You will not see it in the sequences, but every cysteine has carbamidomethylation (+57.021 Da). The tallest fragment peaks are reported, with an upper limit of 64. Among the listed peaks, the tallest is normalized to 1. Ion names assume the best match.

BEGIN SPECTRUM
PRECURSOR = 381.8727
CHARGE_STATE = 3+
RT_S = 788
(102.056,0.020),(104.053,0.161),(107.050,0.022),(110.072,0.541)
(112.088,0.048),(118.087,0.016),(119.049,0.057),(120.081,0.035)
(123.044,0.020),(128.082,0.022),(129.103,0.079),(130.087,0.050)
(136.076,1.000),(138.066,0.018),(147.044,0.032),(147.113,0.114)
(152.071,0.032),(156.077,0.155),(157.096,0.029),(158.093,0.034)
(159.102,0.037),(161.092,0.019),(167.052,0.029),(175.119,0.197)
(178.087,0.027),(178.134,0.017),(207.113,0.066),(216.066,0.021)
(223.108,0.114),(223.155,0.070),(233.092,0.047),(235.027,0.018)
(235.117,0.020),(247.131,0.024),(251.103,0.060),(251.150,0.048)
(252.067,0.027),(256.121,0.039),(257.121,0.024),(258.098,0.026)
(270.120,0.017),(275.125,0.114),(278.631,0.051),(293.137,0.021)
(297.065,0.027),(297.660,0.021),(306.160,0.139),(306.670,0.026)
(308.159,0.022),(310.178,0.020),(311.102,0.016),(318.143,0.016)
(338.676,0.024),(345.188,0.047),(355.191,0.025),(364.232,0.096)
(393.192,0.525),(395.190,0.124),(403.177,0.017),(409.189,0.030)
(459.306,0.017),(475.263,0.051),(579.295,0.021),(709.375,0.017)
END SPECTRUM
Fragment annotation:
* 110.072 = Imm-H
* 112.088 = Imm-R-NH3
* 158.093 = y1-NH3
* 175.119 = y1
* 223.155 = a2
* 251.150 = b2
* 297.660 = y5-H2O++
* 355.191 = y6++
* 475.263 = y4
* 709.375 = y6
Leading candidate: HLPSPHTAQR
Conf.: 60%
Other possibilities: anything else - 40%
Observed mass: 1142.596 Da

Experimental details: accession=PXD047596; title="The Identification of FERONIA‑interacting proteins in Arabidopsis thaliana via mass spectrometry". Sample source (organism): Arabidopsis thaliana. Enzymatic digestion was performed using trypsin. MS2 spectra: HCD, acquired on Q Exactive HF-X.